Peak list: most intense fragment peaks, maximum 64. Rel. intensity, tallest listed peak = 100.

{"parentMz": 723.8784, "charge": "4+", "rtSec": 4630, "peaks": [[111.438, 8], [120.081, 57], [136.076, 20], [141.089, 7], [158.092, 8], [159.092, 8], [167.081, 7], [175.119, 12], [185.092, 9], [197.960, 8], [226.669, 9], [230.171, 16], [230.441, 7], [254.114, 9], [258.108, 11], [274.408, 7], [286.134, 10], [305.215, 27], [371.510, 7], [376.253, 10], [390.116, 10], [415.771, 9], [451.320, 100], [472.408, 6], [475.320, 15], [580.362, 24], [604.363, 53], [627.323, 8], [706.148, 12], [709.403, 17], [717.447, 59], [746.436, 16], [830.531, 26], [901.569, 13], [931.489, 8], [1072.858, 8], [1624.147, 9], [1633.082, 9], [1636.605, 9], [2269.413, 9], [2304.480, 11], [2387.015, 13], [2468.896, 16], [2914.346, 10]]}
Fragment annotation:
  451.32 y1
  580.36 y2
  709.40 y3
  376.25 b1
  475.32 b2
  604.36 b3
  717.45 b4
  830.53 b5
  901.57 b6
  167.08 internal PS-18
  185.09 internal PS
  258.11 internal QE
  120.08 immonium F
  305.22 whole tag
Match: [+304.2071]-AVEILAQEM[+15.9949]MTDLPSSFEEK[+304.2071] (confidence 45%); else [+304.2071]-AVEILAQEMM[+15.9949]TDLPSSFEEK[+304.2071] (confidence 45%)
These differ only in where the modification sits.
Taxon: Homo sapiens; Measured neutral mass: 2891.484 Da

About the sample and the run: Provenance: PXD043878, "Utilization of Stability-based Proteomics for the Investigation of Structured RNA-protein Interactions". Organism of origin: Homo sapiens. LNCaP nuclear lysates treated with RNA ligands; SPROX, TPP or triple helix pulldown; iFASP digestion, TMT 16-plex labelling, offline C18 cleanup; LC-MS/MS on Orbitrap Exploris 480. Sample details: strain: LNCaP; material: nuclear lysate. The enzyme used for digestion was trypsin. Instrument used: Orbitrap Exploris 480. Fragmentation used: HCD.